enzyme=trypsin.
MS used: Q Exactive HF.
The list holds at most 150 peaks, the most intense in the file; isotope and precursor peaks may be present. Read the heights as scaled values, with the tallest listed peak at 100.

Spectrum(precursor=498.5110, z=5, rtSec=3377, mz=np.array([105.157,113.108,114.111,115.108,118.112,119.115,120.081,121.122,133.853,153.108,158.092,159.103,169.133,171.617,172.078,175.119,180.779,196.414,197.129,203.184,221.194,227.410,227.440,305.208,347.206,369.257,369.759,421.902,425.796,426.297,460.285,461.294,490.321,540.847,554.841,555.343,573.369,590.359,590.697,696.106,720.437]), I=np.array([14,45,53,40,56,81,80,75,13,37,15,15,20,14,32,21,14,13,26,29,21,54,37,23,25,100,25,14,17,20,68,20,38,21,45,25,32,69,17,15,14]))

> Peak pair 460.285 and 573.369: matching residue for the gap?
For a gap of 113.084, the match is leucine or isoleucine (L/I), with residue mass 113.084.

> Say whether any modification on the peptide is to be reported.
Yes. Present: an iTRAQ 8-plex tag on the N-terminus, an iTRAQ 8-plex tag on K1 and an iTRAQ 8-plex tag on K6.

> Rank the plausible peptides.
[+304.2054]-K[+304.2054]IEEIK[+304.2054]DFLLTAR, secure

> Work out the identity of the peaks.
y1 = 175.12, y3 = 347.21, y4 = 460.29, y5 = 573.37, y6 = 720.44, b1^2 = 369.26, b2^2 = 425.80, b3^2 = 490.32, b4^2 = 554.84, b7^3 = 590.36, y1-NH3 = 158.09, tag reporter = 113.11, tag reporter = 114.11, tag reporter = 115.11, tag reporter = 118.11, tag reporter = 119.12, tag reporter = 121.12, b1^2 13C = 369.76, b4^2 13C = 555.34, b7^3 13C = 590.70

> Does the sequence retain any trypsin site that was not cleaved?
The peptide has 2, after K1 and K6.

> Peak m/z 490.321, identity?
The ion b3^2 accounts for m/z 490.321: the first 3 residues (KIE), charge 2+.

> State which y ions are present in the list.
y1, y3, y4, y5 and y6.